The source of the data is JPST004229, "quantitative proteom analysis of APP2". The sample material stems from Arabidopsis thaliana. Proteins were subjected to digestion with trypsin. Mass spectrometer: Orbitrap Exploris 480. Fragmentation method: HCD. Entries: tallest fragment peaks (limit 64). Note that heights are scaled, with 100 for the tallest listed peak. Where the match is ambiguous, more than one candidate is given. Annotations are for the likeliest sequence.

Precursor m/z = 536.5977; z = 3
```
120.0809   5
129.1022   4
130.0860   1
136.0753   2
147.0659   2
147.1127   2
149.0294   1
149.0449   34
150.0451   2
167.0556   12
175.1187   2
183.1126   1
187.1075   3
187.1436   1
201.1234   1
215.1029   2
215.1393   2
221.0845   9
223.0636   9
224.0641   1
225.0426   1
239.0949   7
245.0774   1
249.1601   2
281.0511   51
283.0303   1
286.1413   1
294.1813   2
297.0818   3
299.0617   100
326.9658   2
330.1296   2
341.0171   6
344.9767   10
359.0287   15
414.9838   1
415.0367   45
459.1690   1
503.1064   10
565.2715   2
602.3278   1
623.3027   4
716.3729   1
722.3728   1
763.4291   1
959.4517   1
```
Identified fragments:
* 147.1127 = y1 +K
* 294.1813 = y2 +F
* 623.3027 = y5 +AEE
* 722.3728 = y6 +V
* 215.1029 = b2 +VD
* 129.1022 = y1-H2O
* 130.0860 = y1-NH3
* 187.1075 = a2
* 120.0809 = imm F
Leading candidate: VDVDELNTVAEEFK (good)
Elemental formula: C70H110N16O27 | Theoretical neutral mass: 1606.7726 Da | Mass error: -0.8 ppm | Explained intensity: 7% | Backbone bonds with an ion: 5 of 13 | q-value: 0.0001 | Protein: Thioredoxin H3 (TRX3, Q42403)